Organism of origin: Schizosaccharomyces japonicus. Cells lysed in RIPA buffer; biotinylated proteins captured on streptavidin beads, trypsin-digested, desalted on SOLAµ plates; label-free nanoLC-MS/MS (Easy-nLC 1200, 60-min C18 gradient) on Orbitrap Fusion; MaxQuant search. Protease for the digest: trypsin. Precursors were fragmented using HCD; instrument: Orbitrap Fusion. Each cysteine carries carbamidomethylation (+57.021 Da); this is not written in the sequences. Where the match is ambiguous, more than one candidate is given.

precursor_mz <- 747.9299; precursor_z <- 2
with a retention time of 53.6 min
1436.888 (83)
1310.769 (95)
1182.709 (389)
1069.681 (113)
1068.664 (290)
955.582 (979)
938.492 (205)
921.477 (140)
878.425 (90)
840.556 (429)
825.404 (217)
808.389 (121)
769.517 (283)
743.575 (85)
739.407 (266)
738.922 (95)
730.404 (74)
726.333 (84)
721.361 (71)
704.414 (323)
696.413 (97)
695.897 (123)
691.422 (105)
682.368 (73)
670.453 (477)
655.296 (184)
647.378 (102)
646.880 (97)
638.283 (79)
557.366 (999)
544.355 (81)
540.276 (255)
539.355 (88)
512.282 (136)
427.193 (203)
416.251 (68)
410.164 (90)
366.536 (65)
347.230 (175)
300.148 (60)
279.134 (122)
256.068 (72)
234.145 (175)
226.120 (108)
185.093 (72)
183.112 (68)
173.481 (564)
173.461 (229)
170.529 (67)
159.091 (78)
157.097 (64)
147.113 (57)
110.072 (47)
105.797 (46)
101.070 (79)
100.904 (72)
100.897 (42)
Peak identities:
immonium Q: 101.070
y1: 147.113
a2: 157.097
b2: 185.093
internal-PQ: 226.120
y2: 234.145
y3: 347.230
b4-17: 410.164
b4: 427.193
a5: 512.282
y5-18: 539.355
b5: 540.276
y5: 557.366
b6-17: 638.283
y12-18^2+: 646.880
y12-17^2+: 647.378
b6: 655.296
y6: 670.453
y13-17^2+: 695.897
y13^2+: 704.414
b7: 726.333
p-18^2+: 738.922
p-17^2+: 739.407
y7: 769.517
b8-17: 808.389
b8: 825.404
y8: 840.556
b9-17: 921.477
b9: 938.492
y9: 955.582
y10: 1068.664
y11: 1182.709
y12: 1310.769
Interpretation: SPQNLDAVLPILSK
Estimated confidence: 0.99
Modified residues: none
Calculated monoisotopic mass: 1493.8453 Da
Share of listed intensity explained: 75%
From protein: 5-methyltetrahydropteroyltriglutamate--homocysteine S-methyltransferase (met26, B6K226)
Residues: 320-333
Neutral mass: 1493.845 Da
Order not fixed by the main ion series: P10-I11